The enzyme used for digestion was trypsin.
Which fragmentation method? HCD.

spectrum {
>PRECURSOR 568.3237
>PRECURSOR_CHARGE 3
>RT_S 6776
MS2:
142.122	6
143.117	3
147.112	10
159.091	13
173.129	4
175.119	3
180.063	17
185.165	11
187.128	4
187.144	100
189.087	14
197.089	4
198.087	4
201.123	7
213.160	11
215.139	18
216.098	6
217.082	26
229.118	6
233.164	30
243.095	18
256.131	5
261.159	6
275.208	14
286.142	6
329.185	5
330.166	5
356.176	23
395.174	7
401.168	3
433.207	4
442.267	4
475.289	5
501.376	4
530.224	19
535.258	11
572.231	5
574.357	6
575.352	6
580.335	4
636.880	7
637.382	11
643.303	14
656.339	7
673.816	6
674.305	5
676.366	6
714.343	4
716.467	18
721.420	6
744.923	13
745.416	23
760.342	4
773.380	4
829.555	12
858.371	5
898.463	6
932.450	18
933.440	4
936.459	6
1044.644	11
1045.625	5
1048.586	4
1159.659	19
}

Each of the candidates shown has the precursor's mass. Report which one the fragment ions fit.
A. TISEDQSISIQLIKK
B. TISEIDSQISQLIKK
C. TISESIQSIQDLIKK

Best fit: B

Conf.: 0.99
Peak assignments: 147.11 = y1; 187.14 = a2; 215.14 = b2; 275.21 = y2; 329.19 = int. SQI; 330.17 = int. ISE; 442.27 = int. ISQL; 501.38 = y4; 580.34 = y10^2; 636.88 = y11^2; 716.47 = y6; 744.92 = y13^2; 829.56 = y7; 1044.64 = y9; 1159.66 = y10